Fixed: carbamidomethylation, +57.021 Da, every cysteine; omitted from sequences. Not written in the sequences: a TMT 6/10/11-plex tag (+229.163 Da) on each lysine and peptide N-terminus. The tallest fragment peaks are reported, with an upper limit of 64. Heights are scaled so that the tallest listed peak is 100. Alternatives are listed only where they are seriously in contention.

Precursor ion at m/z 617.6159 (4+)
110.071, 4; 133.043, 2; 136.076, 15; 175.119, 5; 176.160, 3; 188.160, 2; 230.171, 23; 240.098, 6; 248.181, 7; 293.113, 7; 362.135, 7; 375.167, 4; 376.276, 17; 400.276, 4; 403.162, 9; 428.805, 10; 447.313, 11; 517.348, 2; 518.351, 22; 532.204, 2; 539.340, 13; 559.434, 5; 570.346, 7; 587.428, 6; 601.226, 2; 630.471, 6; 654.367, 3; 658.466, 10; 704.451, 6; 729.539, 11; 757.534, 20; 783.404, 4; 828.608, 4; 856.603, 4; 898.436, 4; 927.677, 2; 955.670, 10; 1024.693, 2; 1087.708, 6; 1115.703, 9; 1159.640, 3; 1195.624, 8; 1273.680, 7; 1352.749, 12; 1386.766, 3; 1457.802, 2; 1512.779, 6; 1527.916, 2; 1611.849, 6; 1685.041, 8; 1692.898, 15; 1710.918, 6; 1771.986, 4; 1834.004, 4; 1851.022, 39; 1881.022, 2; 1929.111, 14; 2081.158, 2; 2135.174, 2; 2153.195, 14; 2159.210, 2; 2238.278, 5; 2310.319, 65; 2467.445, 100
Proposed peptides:
1. KAVVVCPKDEDYK: 99%
Chemical formula: C100[13C]16H191N21[15N]4O30S
Share of listed intensity explained: 58%
Cleavages seen: 11 of 12
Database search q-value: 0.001
Protein match: Heterogeneous nuclear ribonucleoprotein U (HNRNPU, Q00839)
Position in protein: 602-614
Organism: Homo sapiens
Residues whose order the peaks leave open: P7-K8
What each peak is:
133.043,imm(C(cam))
136.076,imm(Y)
230.171,tag ion
376.276,y1
428.805,b4++
539.340,y2
559.434,a1
570.346,internal PKD
587.428,b1
630.471,a2
654.367,y3
658.466,b2
729.539,a3
757.534,b3
783.404,y4
828.608,a4
856.603,b4
898.436,y5
927.677,a5
955.670,b5
1087.708,a6
1115.703,b6
1352.749,y7
1512.779,y8
1611.849,y9
1685.041,b9
1692.898,y10-H2O
1710.918,y10
1881.022,y12
1929.111,b11
2467.445,parent

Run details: The sample derives from Homo sapiens. The sample: material: esophageal biopsy; multiplexed: Barrett's esophagus, paired adjacent normal and non-Barrett's control biopsies. The sample was digested using trypsin. Note that the instrument was Q Exactive HF-X. Processing: isotope clusters collapsed and converted to charge 1; other peaks left as measured.